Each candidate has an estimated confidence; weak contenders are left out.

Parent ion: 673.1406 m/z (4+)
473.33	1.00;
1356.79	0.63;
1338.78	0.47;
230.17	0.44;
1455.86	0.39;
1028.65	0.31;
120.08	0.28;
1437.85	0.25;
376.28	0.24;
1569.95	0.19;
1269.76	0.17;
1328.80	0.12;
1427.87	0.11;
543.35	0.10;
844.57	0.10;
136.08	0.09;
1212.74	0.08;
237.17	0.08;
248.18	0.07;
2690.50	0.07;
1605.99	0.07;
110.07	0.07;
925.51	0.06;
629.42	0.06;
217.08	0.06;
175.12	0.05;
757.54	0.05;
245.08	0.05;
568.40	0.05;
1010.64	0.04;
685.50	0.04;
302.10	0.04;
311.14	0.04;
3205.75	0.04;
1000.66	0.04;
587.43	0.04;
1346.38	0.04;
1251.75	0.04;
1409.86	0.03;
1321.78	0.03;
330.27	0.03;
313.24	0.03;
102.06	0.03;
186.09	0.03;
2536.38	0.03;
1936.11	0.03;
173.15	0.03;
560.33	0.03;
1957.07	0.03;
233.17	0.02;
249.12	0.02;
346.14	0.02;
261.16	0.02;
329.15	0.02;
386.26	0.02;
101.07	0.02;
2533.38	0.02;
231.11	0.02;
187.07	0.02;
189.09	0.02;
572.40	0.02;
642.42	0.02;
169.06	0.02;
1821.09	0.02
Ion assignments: 376.28 = y1 +K[TMT6plex] | 473.33 = y2 +P | 237.17 = y2 2+ | 572.40 = y3 +V | 629.42 = y4 +G | 587.43 = b1 +[TMT6plex]-K[TMT6plex] | 757.54 = b3 +VA | 844.57 = b4 +S | 1028.65 = b6 +PS | 1212.74 = b8 +PS | 1269.76 = b9 +G | 1356.79 = b10 +S | 1455.86 = b11 +V | 1010.64 = b6-H2O | 1251.75 = b9-H2O | 1338.78 = b10-H2O | 1437.85 = b11-H2O | 1000.66 = a6 | 1328.80 = a10 | 1427.87 = a11 | 169.06 = EG-H2O internal | 187.07 = EG internal | 189.09 = TD-CO internal | 217.08 = TD internal | 231.11 = FT-H2O internal | 233.17 = LF-CO internal | 245.08 = DE internal | 249.12 = FT internal | 261.16 = LF internal | 302.10 = DEG internal | 329.15 = SPSG internal | 102.06 = immonium E | 120.08 = immonium F | 230.17 = cleaved tag
Top candidate: [TMT6plex]-K[TMT6plex]VASPSPSGSVLFTDEGVPK[TMT6plex]
Conf.: 99%
Other possibilities: none in contention
PTMs: a TMT 6/10/11-plex tag on the N-terminus, a TMT 6/10/11-plex tag on K1 and a TMT 6/10/11-plex tag on K20; Formula: C113[13C]12H204N25[15N]3O36; Precursor error: +1.0 ppm; Intensity explained: 79%; Bond coverage: 12 of 19; From protein: Isoform 2 of NADH dehydrogenase [ubiquinone] flavoprotein 3, mitochondrial (NDUFV3, P56181-2); Residues the ladder does not order: V2-A3, P5-S6, P7-S8, L12-E16

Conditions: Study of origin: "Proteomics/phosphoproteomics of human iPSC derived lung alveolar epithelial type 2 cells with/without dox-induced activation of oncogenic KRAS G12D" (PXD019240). The specimen is from Homo sapiens. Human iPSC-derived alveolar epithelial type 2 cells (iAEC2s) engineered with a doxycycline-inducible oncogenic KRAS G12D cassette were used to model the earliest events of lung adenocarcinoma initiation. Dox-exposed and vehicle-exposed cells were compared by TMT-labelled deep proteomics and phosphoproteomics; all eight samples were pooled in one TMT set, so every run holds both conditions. Sample conditions: strain: iPSC line with NKX2-1 GFP and SFTPC tdTomato reporters; material: iPSC-derived alveolar epithelial type 2 cells; genotype: doxycycline-inducible KRAS G12D in AAVS1; extract: whole proteome; tmt mix: doxycycline vs vehicle. Enzymatic digestion was performed using trypsin. Mass spectrometer: Q Exactive HF-X. Where isotope peaks gave a fragment's charge, it was converted to its singly charged m/z.